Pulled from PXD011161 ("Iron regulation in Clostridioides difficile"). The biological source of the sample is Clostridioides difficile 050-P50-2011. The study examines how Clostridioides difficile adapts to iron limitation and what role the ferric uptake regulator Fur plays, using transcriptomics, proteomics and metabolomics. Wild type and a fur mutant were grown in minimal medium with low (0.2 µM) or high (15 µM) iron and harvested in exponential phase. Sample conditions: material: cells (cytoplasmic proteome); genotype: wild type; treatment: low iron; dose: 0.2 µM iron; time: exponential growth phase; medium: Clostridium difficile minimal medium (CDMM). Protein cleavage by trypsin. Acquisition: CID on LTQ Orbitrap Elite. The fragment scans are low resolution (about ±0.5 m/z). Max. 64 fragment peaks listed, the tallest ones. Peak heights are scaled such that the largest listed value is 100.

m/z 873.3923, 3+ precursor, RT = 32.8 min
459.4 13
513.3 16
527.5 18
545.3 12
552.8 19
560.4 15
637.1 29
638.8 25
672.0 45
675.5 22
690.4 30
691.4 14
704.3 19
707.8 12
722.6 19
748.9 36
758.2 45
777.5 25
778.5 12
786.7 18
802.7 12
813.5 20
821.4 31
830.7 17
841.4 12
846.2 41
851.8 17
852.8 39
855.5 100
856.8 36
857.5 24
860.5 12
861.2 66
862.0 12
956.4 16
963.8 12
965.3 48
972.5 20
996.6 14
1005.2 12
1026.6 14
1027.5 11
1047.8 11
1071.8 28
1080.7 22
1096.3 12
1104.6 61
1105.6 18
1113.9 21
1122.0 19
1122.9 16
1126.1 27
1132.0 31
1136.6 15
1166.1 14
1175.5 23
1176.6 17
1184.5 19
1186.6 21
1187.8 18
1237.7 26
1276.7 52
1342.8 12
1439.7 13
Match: EMKEGDPVQGDGVTAGSNNGDTTPNK
P(correct): 90%
Formula: C104H168N32O45S; Monoisotopic mass: 2617.1562 Da; Share of listed intensity explained: 42%; Backbone bonds with an ion: 8 of 25; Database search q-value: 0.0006; Observed mass: 2617.155 Da; Order not shown by the fragments: E1-D6, P7-D11, G12-V13, G16-G20, T23-K26
Annotated peaks:
1104.6	y11
1276.7	y13
965.3	y20^2+
672.0	b13^2+
758.2	b15^2+
748.9	b15-H2O^2+
690.4	b6
777.5	b16-H2O^2+
638.8	y13^2+
1175.5	y12
1080.7	b22^2+
675.5	y6
1186.6	b11
972.5	b20^2+
552.8	y11^2+
722.6	b14^2+
1105.6	y11 M+1
1187.8	b11 M+1
1176.6	y12 M+1
560.4	y5
691.4	b6 M+1
996.6	b9-H2O
459.4	y4
1342.8	b13